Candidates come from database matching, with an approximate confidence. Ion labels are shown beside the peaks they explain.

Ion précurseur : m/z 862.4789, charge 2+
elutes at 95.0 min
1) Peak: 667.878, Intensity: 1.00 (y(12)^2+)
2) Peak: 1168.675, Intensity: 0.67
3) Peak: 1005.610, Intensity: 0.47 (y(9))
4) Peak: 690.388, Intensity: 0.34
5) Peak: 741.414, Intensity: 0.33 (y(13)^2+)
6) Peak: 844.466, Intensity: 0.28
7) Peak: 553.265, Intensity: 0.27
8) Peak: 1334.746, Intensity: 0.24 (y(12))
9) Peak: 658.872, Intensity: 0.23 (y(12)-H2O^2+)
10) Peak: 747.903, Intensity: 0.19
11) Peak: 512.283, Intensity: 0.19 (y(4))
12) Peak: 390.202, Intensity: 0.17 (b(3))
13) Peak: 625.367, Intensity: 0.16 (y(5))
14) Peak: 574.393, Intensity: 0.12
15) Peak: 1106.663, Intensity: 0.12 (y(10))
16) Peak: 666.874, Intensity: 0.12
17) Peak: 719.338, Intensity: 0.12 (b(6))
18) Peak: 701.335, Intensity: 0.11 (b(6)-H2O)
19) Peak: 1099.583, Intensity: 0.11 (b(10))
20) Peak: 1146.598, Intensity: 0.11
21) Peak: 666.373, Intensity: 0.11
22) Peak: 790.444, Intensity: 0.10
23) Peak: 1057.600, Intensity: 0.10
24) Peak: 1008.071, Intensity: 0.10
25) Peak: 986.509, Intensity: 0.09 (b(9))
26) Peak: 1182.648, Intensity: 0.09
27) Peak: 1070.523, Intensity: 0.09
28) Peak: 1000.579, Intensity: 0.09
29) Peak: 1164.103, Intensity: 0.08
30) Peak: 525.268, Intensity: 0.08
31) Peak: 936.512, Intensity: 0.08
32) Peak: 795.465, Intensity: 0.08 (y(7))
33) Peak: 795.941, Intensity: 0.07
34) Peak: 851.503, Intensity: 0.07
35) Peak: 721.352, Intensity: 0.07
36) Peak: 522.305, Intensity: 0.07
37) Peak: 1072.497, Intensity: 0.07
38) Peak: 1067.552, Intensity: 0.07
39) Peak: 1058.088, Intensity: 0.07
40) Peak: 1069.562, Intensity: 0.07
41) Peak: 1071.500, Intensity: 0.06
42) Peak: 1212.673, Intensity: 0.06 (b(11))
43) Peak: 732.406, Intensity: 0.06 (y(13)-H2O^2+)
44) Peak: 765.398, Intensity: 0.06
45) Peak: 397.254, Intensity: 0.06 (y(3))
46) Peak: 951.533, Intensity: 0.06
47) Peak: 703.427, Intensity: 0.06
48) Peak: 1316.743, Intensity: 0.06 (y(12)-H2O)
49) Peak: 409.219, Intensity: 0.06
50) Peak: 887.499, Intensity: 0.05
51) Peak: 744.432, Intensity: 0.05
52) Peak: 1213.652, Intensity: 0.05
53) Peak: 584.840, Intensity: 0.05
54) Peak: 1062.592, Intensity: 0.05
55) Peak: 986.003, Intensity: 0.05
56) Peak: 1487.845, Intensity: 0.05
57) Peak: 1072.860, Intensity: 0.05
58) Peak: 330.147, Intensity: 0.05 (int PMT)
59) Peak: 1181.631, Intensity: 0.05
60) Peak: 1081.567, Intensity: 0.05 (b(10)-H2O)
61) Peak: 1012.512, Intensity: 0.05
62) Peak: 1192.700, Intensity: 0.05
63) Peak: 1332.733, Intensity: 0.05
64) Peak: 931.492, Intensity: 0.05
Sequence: ELFPMTPLGIIN(deam)HLK
P(correct): 98%
Also possible: none
Modifications: deamidation on N12
Formula: C81H130N18O21S
Monoisotopic mass: 1722.9379 Da
Error: +3.1 ppm
Bond coverage: 9 of 14
Observed mass: 1722.943 Da

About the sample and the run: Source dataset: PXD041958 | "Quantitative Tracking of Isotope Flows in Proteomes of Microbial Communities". The study develops a proteomic stable isotope probing method that identifies and quantifies 15N incorporation into thousands of proteins from microbial community samples. It was validated with acid mine drainage biofilm standards of known 15N enrichment and then used to follow 15N flow from established into regrowing biofilms over time. These runs are repeat injections of one dynamic SIP sample at the first time point. The sample: organism: acid mine drainage microbial community; material: biofilm; time: time point 0; setting: laboratory bioreactor, 40 °C, aerobic. The protein sample was treated with trypsin for digestion. Fragmentation by CID; spectra measured on LTQ Orbitrap Velos.